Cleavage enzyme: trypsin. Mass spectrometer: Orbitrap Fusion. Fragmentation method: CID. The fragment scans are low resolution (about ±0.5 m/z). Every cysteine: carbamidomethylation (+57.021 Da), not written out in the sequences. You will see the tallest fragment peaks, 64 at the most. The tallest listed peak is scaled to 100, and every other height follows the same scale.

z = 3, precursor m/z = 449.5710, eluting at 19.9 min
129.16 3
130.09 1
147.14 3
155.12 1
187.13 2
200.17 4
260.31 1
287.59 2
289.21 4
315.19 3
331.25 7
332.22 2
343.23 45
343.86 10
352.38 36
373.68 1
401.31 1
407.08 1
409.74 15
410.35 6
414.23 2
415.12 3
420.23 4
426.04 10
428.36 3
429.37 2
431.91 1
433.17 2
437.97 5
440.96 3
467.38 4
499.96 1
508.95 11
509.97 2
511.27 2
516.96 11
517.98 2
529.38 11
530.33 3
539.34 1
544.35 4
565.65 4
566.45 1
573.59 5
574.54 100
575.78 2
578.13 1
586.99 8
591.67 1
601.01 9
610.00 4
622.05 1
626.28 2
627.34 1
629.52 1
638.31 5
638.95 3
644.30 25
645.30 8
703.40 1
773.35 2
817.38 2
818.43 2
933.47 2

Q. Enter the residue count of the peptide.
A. Its length is 12 residues.

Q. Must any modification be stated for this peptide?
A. Modifications to report: none.

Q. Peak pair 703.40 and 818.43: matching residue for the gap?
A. The step is 115.03; aspartate (D) has residue mass 115.03 and matches it.

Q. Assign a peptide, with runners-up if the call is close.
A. AKDVDDEKDAIK (99%)

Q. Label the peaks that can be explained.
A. 129.16 y1-H2O; 147.14 y1; 200.17 b2; 315.19 b3; 331.25 y3; 343.23 y6-H2O^2; 352.38 y6^2; 409.74 y7^2; 414.23 b4; 426.04 y11^3; 428.36 y4-H2O; 467.38 y8^2; 508.95 b9^2; 511.27 b5-H2O; 516.96 y9^2; 529.38 b5; 530.33 b5 M+1; 544.35 b10^2; 574.54 y10^2; 601.01 b11^2; 626.28 b6-H2O; 638.31 y11^2; 644.30 b6; 645.30 b6 M+1; 703.40 y6; 773.35 b7; 818.43 y7; 933.47 y8

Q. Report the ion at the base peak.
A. Identity of m/z 574.54: y10^2 - the last 10 residues (DVDDEKDAIK), charge 2+.

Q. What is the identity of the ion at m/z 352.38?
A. mz=352.38; ion=y6^2; description=the last 6 residues (EKDAIK), charge 2+

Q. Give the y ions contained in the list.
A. y1, y3, y6, y7, y8, y9, y10 and y11.